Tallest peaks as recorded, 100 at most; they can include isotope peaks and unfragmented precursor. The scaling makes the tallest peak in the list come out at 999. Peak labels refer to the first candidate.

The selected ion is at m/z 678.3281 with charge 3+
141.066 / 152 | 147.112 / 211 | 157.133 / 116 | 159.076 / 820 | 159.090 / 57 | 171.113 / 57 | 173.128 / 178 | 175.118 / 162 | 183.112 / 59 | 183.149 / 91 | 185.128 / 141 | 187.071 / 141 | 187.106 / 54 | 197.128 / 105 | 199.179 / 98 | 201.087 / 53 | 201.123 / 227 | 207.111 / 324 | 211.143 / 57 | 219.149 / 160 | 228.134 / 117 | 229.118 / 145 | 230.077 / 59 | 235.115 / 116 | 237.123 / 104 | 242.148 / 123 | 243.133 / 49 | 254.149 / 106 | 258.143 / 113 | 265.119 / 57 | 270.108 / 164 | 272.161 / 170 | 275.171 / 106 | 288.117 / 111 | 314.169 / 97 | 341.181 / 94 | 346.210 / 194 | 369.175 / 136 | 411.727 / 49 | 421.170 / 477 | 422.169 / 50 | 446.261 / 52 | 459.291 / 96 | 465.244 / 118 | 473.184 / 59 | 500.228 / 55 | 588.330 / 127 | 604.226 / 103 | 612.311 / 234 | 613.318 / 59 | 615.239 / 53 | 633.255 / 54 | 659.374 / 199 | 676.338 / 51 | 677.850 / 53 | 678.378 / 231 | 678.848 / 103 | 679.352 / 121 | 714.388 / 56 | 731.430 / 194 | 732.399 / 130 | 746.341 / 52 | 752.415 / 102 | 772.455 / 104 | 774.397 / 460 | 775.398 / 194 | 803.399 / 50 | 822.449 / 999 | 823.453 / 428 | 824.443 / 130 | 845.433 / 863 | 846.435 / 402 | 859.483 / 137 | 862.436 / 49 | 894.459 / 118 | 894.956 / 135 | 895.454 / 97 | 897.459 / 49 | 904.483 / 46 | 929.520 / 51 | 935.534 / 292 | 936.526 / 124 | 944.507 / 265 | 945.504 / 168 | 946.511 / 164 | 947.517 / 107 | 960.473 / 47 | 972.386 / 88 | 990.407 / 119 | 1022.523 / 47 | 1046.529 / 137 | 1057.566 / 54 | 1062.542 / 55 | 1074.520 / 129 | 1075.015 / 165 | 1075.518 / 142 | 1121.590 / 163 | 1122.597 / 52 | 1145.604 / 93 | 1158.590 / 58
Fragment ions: y(1)+ 147.11 | y(2)+ 275.17 | y(3)+ 346.21 | y(4)+ 459.29 | y(5)+ 588.33 | y(6)+ 659.37 | y(7)+ 774.40 | y(8)+ 845.43 | y(9)+ 944.51 | y(11)+ 1158.59 | b(2)+ 187.07 | b(3)+ 288.12 | b(6)+ 633.26 | b(7)+ 746.34 | b(9)+ 990.41 | y(2)-NH3+ 258.14 | b(3)-H2O+ 270.11 | b(4)-H2O+ 369.18 | b(6)-H2O+ 615.24 | b(9)-H2O+ 972.39 | a(2)+ 159.08 | int DVV 314.17 | int DIED 473.18 | y(7)+ M+1 775.40 | y(8)+ M+1 846.44 | y(9)+ M+1 945.50 | y(9)+ M+2 946.51 | y(9)+ M+3 947.52
Suggested sequence: ADTVMDIEDVVADAEIAQK, 0.99
Modified residues: none
Molecular formula: C85H141N21O34S
Matched intensity: 38%
Bond coverage: 15 of 18
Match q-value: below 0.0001
Observed mass: 2031.962 Da

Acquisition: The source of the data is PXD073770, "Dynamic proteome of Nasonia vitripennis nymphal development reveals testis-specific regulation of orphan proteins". The sample originates from Nasonia vitripennis. The peptides come from proteins digested with trypsin. Mass spectrometer used: Q Exactive HF.